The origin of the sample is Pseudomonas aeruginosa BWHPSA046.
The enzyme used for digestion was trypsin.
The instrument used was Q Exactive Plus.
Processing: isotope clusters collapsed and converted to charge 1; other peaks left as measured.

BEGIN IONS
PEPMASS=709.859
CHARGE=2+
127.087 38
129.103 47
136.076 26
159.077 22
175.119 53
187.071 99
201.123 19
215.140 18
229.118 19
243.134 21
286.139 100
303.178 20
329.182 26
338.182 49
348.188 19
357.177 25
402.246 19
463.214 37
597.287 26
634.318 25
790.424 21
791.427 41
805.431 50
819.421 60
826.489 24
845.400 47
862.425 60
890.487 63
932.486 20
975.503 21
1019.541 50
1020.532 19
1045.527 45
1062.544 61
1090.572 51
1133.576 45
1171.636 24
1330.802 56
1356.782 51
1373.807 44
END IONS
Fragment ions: 348.188 is y4; 463.214 is y5 +D; 634.318 is y6 +K(carb); 862.425 is y8 +DI; 975.503 is y9 +I; 1062.544 is y10 +S; 1133.576 is y11 +A; 187.071 is b2 +GE; 286.139 is b3 +V; 357.177 is b4 +A; 129.103 is y1-H2O; 845.400 is y8-NH3; 159.077 is a2; 329.182 is a4
Possible peptides:
* GEVASIDIK(carb)DGSGK (90%)
PTMs: carbamylation on K9
Formula: C58H99N17O24
Intensity explained: 41%
Observed mass: 1417.703 Da
Stretches of unproven order: G1-E2, D7-I8, G11-K14